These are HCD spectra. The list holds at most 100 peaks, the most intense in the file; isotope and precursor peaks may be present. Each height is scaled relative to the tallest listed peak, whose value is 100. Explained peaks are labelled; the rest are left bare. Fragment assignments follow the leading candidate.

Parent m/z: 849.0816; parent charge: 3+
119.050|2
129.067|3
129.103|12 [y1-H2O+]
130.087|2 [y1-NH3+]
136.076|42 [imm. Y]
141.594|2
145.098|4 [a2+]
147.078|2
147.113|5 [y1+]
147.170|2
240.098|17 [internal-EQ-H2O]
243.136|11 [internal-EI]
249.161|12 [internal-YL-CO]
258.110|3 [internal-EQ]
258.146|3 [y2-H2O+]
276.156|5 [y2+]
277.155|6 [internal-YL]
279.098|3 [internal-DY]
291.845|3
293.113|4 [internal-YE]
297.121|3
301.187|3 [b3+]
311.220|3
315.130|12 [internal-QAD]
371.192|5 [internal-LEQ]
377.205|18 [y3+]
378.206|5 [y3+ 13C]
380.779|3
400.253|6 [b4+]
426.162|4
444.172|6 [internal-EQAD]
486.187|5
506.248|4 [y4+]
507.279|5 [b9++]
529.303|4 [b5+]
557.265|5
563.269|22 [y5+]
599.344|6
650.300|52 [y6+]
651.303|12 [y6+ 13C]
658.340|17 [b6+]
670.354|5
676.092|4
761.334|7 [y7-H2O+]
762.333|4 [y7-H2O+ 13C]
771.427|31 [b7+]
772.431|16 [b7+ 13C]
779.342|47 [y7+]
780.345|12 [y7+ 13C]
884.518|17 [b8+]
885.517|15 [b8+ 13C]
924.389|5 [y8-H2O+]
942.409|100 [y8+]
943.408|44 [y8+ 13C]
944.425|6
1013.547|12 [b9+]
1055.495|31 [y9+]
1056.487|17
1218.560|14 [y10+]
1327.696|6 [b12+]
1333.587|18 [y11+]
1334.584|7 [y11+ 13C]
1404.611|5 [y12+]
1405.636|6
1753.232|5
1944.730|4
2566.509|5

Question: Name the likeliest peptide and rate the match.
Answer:
1. TAKVEEILEQADYLYESGETEK [0.99]

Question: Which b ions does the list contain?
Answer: b3, b4, b5, b6, b7, b8, b9 and b12.

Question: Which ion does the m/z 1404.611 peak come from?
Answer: The annotation at m/z 1404.611 is y12+, which stands for the last 12 residues (ADYLYESGETEK), charge 1+.

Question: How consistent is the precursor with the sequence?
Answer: Against the calculated m/z of 849.0779, the error is +4.3 ppm.

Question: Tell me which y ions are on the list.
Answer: y1, y2, y3, y4, y5, y6, y7, y8, y9, y10, y11 and y12.